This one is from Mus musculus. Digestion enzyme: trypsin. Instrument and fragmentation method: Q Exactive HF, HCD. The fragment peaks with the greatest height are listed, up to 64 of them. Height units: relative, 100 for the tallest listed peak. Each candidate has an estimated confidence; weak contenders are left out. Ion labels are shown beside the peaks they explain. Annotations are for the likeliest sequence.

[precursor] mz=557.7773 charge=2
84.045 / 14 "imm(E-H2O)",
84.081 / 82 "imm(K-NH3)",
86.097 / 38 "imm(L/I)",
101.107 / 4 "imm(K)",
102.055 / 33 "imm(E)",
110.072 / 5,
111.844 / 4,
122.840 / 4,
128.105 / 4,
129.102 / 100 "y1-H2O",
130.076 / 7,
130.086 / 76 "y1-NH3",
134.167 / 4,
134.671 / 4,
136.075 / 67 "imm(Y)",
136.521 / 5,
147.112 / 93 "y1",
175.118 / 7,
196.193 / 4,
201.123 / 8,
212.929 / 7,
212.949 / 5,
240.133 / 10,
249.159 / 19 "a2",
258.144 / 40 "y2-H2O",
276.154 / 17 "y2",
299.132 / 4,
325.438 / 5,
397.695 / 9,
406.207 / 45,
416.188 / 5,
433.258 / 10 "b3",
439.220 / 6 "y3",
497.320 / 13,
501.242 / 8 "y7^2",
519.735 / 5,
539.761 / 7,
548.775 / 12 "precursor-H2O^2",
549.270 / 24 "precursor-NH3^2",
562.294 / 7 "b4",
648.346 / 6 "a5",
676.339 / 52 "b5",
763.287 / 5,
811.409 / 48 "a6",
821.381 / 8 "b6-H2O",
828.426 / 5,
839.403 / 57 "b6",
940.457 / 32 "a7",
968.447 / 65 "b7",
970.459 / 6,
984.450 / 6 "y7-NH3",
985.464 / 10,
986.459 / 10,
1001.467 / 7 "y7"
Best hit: LYRENYEK
Conf.: 0.90
Competing matches: n/a
Mods: none | Molecular formula: C50H75N13O16 | Theoretical neutral mass: 1113.5455 Da | Error: -4.9 ppm | Matched intensity: 82% | Backbone bonds with an ion: 6 of 7 | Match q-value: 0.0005 | From protein: Nebulin (Neb, A0A571BF58) | Observed mass: 1113.540 Da